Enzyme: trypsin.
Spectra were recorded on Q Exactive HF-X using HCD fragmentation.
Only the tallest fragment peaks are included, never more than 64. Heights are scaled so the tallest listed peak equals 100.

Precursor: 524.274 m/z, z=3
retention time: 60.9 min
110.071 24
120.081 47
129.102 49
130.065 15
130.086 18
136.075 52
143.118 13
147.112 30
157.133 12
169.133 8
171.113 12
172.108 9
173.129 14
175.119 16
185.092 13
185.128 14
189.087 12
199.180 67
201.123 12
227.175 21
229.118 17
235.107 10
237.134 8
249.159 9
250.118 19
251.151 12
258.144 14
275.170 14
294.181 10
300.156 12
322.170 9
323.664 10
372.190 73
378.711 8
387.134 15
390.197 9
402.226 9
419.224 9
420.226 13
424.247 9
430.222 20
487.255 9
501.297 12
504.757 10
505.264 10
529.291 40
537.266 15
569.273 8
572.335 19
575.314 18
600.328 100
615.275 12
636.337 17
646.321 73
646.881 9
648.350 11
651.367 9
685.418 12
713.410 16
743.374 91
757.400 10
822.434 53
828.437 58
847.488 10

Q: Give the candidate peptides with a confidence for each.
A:
1. RC(cam)LVALDPPEC(cam)LK, 0.99

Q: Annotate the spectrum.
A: 147.112 y1, 420.226 y3, 646.321 y5, 323.664 y5(2+), 743.374 y6, 372.190 y6(2+), 430.222 b3, 529.291 b4, 600.328 b5, 713.410 b6, 828.437 b7, 129.102 y1-H2O, 130.086 y1-NH3, 402.226 a3, 501.297 a4, 572.335 a5, 685.418 a6, 300.156 int. ALD, 387.134 int. PEC(cam)

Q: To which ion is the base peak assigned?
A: m/z 600.328 represents b5, namely the first 5 residues (RCLVA), charge 1+.